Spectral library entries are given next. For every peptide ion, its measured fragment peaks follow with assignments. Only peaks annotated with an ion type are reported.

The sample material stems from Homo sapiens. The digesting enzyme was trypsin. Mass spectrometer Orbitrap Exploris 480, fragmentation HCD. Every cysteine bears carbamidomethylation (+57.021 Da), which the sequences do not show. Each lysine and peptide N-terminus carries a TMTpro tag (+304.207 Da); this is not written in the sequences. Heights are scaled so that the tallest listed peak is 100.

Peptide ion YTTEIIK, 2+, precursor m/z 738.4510
136.075 8 imm(Y)
305.214 48 tag ion
440.281 28 a1+
451.319 91 y1+
468.276 59 b1+
564.402 58 y2+
569.324 27 b2+
670.372 19 b3+
677.486 30 y3+
771.419 13 a4+
781.401 10 b4-H2O+
799.413 100 b4+
806.527 18 y4+
884.504 12 a5+
907.575 19 y5+
912.497 87 b5+
1008.624 34 y6+
1025.582 51 b6+
Conf.: very high

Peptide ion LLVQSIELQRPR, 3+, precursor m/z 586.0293
175.119 42 y1+
272.171 39 y2+
305.213 58 tag ion
418.297 100 b1+
531.382 88 b2+
630.450 62 b3+
652.387 18 y5-NH3+
781.430 29 y6-NH3+
981.544 26 y8-NH3+
998.575 23 y8+
1109.604 26 y9-NH3+
1126.632 16 y9+
Conf.: very high

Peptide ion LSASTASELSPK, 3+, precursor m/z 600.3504
199.071 9 internal SE-H2O
217.081 11 internal SE
274.689 35 y2++
305.214 30 tag ion
418.298 16 b1+
451.319 53 y1+
505.328 10 b2+
548.371 100 y2+
576.366 25 b3+
635.403 28 y3+
645.388 19 b4-H2O+
663.398 25 b4+
746.435 20 b5-H2O+
748.488 7 y4+
764.445 20 b5+
817.472 7 b6-H2O+
835.482 15 b6+
904.504 20 b7-H2O+
922.513 8 b7+
1033.543 9 b8-H2O+
1051.557 14 b8+
Conf.: very high

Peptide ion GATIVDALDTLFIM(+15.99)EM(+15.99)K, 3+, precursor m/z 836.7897
120.080 45 imm(F)
215.102 17 internal VD
217.081 13 internal DT
305.214 20 tag ion
415.181 13 internal DALD
437.720 15 y4++
451.319 61 y1+
534.319 37 b3+
534.356 26 y2-CH4SO+
598.354 27 y2+
647.403 96 b4+
663.398 27 y3-CH4SO+
727.396 32 y3+
810.432 49 y4-CH4SO+
861.498 74 b6+
874.432 29 y4+
923.516 26 y5-CH4SO+
932.534 100 b7+
987.513 14 y5+
1045.618 20 b8+
1070.583 16 y6-CH4SO+
1160.649 19 b9+
1243.685 20 b10-H2O+
Conf.: very high